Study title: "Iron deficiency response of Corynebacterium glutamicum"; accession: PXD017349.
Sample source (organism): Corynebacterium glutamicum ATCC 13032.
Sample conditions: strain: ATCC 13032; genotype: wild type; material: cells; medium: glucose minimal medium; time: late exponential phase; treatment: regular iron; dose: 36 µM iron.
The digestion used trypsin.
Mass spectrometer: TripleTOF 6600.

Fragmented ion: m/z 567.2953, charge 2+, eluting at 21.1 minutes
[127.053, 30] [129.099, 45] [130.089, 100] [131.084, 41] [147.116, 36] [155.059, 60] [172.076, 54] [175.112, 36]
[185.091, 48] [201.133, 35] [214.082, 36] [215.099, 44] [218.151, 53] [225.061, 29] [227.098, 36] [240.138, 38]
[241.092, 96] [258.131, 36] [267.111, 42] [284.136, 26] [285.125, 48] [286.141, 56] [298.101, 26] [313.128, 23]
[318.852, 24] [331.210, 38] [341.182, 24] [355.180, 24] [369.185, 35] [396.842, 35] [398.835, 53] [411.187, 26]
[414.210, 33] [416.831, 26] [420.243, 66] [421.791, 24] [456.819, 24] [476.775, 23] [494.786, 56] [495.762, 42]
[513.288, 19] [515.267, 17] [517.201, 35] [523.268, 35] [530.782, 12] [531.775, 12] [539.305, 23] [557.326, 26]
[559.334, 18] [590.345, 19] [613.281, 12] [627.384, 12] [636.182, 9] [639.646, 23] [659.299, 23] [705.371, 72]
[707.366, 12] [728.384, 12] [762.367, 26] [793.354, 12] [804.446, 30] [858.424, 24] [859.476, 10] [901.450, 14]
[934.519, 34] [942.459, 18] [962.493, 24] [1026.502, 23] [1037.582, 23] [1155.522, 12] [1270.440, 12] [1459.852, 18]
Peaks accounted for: y1-17 130.089; b3-18 241.092; y7 705.371; y4 420.243; internal AVD 286.141; y2 218.151; y1 147.116; y8 804.446; y6 590.345
Suggested sequence: GNSAVDAVTTAK 0.99
Calculated mass: 1132.5724 Da
Error: +3.2 ppm
Backbone bonds with an ion: 6 of 11
Species: Corynebacterium glutamicum